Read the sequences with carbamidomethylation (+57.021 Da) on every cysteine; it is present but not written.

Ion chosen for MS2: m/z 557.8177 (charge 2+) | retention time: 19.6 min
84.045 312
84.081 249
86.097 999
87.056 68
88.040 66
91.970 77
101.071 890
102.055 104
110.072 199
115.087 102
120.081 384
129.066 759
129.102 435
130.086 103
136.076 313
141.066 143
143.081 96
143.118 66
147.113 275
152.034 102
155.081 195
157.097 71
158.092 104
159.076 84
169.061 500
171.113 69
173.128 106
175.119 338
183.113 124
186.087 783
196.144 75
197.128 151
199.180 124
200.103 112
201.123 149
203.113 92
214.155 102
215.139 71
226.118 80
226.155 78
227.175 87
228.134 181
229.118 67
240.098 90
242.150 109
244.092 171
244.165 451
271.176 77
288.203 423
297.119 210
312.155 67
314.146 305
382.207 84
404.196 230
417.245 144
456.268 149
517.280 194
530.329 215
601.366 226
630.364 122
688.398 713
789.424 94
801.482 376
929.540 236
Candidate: GQQLSALEIR
Posterior probability: 50%
Alternatives: GQQLSAIEIR (prob. 50%)
These differ only by I and L, which have the same mass.
Labelled peaks, taking the likeliest candidate:
175.119 y1
288.203 y2
417.245 y3
530.329 y4
601.366 y5
688.398 y6
801.482 y7
929.540 y8
186.087 b2
314.146 b3
271.176 y2-NH3
456.268 y8-H2O++
169.061 b2-NH3
297.119 b3-NH3
158.092 a2
141.066 int. SA-H2O
159.076 int. SA
173.128 int. LS-CO
183.113 int. LS-H2O
201.123 int. LS
214.155 int. QL-CO
242.150 int. QL
84.045 imm. E-H2O
86.097 imm. L/I
101.071 imm. Q
102.055 imm. E

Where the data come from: Digestion of the proteins employed trypsin. Instrument: Q Exactive; fragmentation: HCD.